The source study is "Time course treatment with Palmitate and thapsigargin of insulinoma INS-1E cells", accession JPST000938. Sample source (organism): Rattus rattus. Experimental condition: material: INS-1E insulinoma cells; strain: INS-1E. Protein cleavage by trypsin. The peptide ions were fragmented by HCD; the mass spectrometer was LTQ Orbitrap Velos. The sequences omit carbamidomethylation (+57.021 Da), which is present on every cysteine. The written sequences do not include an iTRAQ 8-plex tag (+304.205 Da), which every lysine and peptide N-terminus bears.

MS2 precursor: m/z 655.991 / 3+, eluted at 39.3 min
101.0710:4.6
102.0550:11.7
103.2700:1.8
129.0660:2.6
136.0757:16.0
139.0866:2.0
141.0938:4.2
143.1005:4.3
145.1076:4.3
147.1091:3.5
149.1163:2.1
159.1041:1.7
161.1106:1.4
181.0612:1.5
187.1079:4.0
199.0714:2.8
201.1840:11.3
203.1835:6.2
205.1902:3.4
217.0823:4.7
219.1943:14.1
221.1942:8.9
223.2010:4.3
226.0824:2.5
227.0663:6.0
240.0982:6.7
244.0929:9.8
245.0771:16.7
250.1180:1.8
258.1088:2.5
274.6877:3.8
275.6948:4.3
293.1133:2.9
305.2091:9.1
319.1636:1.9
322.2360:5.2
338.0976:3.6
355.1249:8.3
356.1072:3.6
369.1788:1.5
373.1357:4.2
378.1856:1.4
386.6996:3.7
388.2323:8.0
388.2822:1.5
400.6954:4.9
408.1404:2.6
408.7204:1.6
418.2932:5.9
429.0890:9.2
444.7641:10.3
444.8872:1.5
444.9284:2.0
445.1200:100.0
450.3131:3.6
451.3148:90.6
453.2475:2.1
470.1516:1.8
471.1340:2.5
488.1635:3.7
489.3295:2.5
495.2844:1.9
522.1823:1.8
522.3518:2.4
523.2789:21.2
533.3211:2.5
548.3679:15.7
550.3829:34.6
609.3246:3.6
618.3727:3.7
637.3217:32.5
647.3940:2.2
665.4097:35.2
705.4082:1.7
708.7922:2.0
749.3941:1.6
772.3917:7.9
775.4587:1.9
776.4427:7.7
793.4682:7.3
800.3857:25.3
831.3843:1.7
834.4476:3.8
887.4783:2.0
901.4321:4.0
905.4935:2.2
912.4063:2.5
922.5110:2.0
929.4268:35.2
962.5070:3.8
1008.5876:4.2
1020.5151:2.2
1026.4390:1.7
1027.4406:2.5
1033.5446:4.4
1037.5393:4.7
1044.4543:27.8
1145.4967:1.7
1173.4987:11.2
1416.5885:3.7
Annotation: 451.3148 y1 +K, 550.3829 y2 +V, 275.6948 y2^2, 665.4097 y3 +D, 793.4682 y4 +Q, 922.5110 y5 +E, 1037.5393 y6 +D, 523.2789 b1 +W[+31.9898], 637.3217 b2 +N, 800.3857 b3 +Y, 929.4268 b4 +E, 1044.4543 b5 +D, 1173.4987 b6 +E, 1416.5885 b8 +QD, 647.3940 y3-H2O, 775.4587 y4-H2O, 776.4427 y4-NH3, 388.2323 y4-H2O^2, 905.4935 y5-NH3, 453.2475 y5-NH3^2, 1020.5151 y6-NH3, 912.4063 b4-NH3, 1026.4390 b5-H2O, 495.2844 a1, 609.3246 a2, 772.3917 a3, 901.4321 a4, 1145.4967 a6, 217.0823 int. ED-CO, 227.0663 int. ED-H2O, 240.0982 int. EQ-H2O, 244.0929 int. QD, 245.0771 int. ED, 258.1088 int. EQ, 293.1133 int. YE, 355.1249 int. DEQ-H2O, 373.1357 int. DEQ, 408.1404 int. YED, 488.1635 int. DEQD, 522.1823 int. NYED, 101.0710 immonium Q, 102.0550 immonium E, 136.0757 immonium Y, 305.2091 intact tag
Sequence: W[+31.9898]NYEDEQDVK
Confidence: high, 90%
Not ruled out: none close
Chemical formula: C72[13C]14H128N20[15N]2O30; Calculated mass: 1964.9577 Da; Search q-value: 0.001; Residues the ladder does not order: none